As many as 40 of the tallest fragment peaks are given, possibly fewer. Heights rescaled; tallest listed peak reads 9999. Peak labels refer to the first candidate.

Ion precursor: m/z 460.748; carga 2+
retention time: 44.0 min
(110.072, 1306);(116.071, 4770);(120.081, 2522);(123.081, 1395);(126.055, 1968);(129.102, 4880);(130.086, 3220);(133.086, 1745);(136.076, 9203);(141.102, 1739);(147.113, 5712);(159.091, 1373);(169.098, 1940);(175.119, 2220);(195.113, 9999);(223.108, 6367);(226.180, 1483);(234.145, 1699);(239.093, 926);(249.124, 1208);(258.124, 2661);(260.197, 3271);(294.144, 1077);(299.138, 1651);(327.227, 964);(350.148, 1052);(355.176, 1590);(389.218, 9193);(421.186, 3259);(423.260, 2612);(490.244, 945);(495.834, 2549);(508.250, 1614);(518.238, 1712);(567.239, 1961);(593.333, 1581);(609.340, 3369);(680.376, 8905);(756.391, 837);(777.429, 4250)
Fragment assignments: 116.071 a1 | 129.102 y1-H2O | 130.086 y1-NH3 | 136.076 imm Y | 141.102 int PA-CO | 147.113 y1 | 159.091 imm W | 169.098 int PA | 223.108 b2-H2O | 258.124 int AW | 260.197 y2 | 294.144 b3-H2O | 350.148 int WY | 355.176 int PAW | 389.218 y6 2+ | 421.186 int AWY | 423.260 y3 | 518.238 int PAWY | 609.340 y4 | 680.376 y5 | 777.429 y6
Top hit: (+42.01)-TPAWYLK (high, 99%)
Modified residues: acetylation on the N-terminus
Molecular formula: C46H65N9O11
Bond coverage: 6 of 6
Protein: Mitogen-activated protein kinase kinase kinase 5 (MAP3K5, Q99683)
Position in protein: 506-512
Protein's organism: Homo sapiens

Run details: Sample origin: Homo sapiens. The sample: tag: HA. The sample was digested using trypsin. Fragmentation mode: HCD.